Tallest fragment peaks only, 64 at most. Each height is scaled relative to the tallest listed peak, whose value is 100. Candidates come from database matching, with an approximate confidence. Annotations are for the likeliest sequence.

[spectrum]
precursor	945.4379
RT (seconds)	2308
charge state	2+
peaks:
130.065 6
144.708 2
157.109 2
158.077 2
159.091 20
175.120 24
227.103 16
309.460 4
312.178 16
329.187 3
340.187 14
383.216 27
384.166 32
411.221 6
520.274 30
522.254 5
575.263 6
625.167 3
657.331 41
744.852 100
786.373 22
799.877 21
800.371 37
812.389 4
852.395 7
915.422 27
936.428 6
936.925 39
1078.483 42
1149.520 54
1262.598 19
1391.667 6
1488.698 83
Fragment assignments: 157.109 (y(1)-H2O) | 159.091 (imm W) | 175.120 (y(1)) | 227.103 (internal PE) | 312.178 (y(2)) | 340.187 (internal PEL) | 383.216 (y(3)) | 384.166 (b(3)-H2O) | 411.221 (internal PELA) | 520.274 (y(4)) | 575.263 (y(9)^2) | 657.331 (y(5)) | 744.852 (y(12)^2) | 786.373 (y(6)) | 799.877 (y(13)-H2O^2) | 800.371 (y(13)-NH3^2) | 812.389 (b(7)) | 852.395 (y(14)^2) | 915.422 (y(7)) | 936.428 (precursor-H2O^2) | 936.925 (precursor-NH3^2) | 1078.483 (y(8)) | 1149.520 (y(9)) | 1262.598 (y(10)) | 1488.698 (y(12))
Peptide call: WSQPELAYEEHHAHR (prob. 0.99)
Mods: none
Calculated monoisotopic mass: 1888.8605 Da
Mass error: +0.4 ppm
From protein: Xaa-Arg dipeptidase (PM20D2, Q8IYS1)
Protein positions: 46-60
Measured neutral mass: 1888.861 Da
Order taken from the database: S2-Q3, P4-E5

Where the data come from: Derived from Homo sapiens. Peptide fragmentation: HCD.